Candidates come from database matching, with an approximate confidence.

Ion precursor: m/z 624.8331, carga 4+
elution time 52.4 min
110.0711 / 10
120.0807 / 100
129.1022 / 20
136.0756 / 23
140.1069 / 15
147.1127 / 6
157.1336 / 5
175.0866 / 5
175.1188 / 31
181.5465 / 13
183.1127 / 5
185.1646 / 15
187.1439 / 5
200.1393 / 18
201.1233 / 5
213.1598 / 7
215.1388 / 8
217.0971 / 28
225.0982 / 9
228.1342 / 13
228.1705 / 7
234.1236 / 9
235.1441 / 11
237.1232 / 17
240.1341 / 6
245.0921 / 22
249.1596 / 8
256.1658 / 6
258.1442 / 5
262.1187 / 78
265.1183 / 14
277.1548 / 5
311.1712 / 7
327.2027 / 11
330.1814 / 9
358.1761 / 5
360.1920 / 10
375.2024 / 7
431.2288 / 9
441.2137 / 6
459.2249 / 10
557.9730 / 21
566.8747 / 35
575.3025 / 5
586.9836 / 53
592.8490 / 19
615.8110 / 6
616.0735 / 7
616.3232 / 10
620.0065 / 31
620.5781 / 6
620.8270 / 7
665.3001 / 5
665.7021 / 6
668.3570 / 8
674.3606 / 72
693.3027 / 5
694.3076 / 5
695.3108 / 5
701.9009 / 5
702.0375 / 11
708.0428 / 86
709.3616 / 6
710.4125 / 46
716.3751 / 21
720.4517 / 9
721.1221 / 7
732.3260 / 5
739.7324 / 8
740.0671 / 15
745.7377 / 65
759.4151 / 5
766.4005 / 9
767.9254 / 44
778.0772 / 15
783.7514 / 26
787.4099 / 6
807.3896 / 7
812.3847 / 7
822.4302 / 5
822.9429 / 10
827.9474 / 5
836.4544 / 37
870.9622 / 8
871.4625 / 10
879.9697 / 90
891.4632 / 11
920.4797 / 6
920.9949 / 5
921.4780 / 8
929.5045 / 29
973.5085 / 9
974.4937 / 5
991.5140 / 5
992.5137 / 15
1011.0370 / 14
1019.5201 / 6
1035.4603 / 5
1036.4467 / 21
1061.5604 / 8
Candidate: FNLTYVSHDGDDKKRPVIVHR, probability 99%
Precursor mass error: -0.0 ppm
Share of listed intensity explained: 69%
Bonds covered: 12 of 20
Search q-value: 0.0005
Protein: Threonine--tRNA ligase 1, cytoplasmic (TARS1, P26639)
Location: 571-591
Measured neutral mass: 2495.303 Da
Order not shown by the fragments: G10-D12, K13-R15, P16-H20
Peak labels: 120.08 = imm(F) | 879.97 = y15(2+) | 708.04 = y18(3+) | 262.12 = b2 | 674.36 = y17(3+) | 745.74 = y19(3+) | 586.98 = y15(3+) | 710.41 = y12(2+) | 767.93 = y13(2+) | 836.45 = y14(2+) | 566.87 = y9(2+) | 620.01 = y16(3+) | 175.12 = y1 | 929.50 = y16(2+) | 783.75 = y20(3+) | 136.08 = imm(Y) | 245.09 = b2-17 | 557.97 = y14(3+) | 200.14 = int(NL-28) | 237.12 = int(TY-28) | 185.16 = int(VI-28) | 265.12 = int(TY) | 1011.04 = y17(2+) | 228.13 = int(NL) | 871.46 = y15-17(2+) | 459.22 = b4-17 | 110.07 = imm(H) | 234.12 = a2 | 225.10 = int(SH) | 720.45 = y6 | 1061.56 = y18(2+) | 215.14 = int(LT) | 870.96 = y15-18(2+) | 375.20 = b3 | 620.83 = prec-17(4+) isotope | 213.16 = int(VI) | 620.58 = prec-17(4+) | 827.95 = y14-17(2+) | 759.42 = y13-17(2+) | 701.90 = y12-17(2+) | 920.99 = y16-17(2+) | 187.14 = int(LT-28) | 358.18 = b3-17

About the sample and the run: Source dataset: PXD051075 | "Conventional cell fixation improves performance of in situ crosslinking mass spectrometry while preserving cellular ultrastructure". Species in the dataset: Escherichia coli and Homo sapiens. Sample conditions: strain: A549; material: cells; treatment: no fixation; dose: 1 mM labeling reagent; time: 30 min labeling; medium: Ham's F-12K with 10% FBS. The protein sample was treated with trypsin for digestion. The mass spectrometer used was Orbitrap Eclipse, with HCD as the fragmentation method.